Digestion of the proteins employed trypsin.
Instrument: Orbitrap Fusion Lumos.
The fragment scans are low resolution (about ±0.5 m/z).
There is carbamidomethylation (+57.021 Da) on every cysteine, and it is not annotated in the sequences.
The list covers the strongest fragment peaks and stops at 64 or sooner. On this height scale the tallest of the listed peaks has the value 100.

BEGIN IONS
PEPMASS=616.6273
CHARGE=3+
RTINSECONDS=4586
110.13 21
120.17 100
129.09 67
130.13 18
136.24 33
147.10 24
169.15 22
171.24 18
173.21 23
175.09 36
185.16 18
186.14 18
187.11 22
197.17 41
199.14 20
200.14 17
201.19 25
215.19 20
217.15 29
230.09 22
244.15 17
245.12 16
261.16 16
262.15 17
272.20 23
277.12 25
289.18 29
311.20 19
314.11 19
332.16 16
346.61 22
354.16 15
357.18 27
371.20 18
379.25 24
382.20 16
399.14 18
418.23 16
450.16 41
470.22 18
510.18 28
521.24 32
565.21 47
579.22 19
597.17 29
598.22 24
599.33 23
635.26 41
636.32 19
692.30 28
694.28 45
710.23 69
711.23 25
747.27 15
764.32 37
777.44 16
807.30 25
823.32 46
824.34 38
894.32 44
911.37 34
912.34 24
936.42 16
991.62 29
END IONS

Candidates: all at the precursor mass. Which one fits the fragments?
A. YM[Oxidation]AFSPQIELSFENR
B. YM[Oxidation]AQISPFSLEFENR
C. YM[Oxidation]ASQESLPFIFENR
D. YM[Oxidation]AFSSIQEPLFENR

Selected: B, YM[Oxidation]AQISPFSLEFENR.

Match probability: 99%
Marked peaks: immonium F 120.17, y1 175.09, y2 289.18, a3 354.16, b3 382.20, y3 418.23, b4 510.18, y8 2+ or b9 2+ 521.24, y4 565.21, y5 694.28, b6 710.23, b6 isotope 711.23, y6 or b7 807.30, y7 894.32, b8-H2O 936.42